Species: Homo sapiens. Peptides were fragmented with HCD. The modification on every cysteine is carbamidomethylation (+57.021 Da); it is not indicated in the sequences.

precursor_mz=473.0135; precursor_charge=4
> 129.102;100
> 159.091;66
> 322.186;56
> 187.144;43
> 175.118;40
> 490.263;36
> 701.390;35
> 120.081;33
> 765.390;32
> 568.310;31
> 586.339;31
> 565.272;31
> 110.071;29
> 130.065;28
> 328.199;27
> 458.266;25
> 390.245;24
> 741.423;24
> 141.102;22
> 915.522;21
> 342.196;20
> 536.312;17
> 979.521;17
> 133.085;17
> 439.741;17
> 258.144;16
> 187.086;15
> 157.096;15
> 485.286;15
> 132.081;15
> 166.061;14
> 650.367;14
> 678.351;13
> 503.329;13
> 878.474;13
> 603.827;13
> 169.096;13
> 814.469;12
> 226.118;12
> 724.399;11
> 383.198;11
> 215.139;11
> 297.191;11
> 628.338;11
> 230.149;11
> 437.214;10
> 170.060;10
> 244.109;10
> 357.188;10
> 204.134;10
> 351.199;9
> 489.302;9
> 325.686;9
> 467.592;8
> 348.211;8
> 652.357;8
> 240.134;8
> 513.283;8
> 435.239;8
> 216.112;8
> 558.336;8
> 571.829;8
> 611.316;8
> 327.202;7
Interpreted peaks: 175.118 = y1 +R, 390.245 = y3 +SK, 503.329 = y4 +I, 650.367 = y5 +M(+15.99), 325.686 = y5 2+, 765.390 = y6 +D, 383.198 = y6 2+, 878.474 = y7 +L, 439.741 = y7 2+, 979.521 = y8 +T, 490.263 = y8 2+, 568.310 = y10 2+ +GV, 603.827 = y11 2+ +A, 652.357 = y12 2+ +P, 435.239 = y12 3+, 230.149 = b2 +TK, 586.339 = b5 +LGW, 342.196 = b6 2+ +P, 701.390 = y6-CH4SO, 351.199 = y6-CH4SO 2+, 915.522 = y8-CH4SO, 458.266 = y8-CH4SO 2+, 536.312 = y10-CH4SO 2+, 571.829 = y11-CH4SO 2+, 558.336 = a5, 226.118 = internal-PAG, 240.134 = internal-GVT-H2O, 258.144 = internal-GVT, 485.286 = internal-KLGW, 159.091 = imm(W)
Possible peptides:
1. TKLGWPAGVTLDM(+15.99)ISKR (confidence 0.99)
Mods: oxidation on M13 | Monoisotopic mass: 1888.0241 Da | Error: +0.4 ppm | Organism: Homo sapiens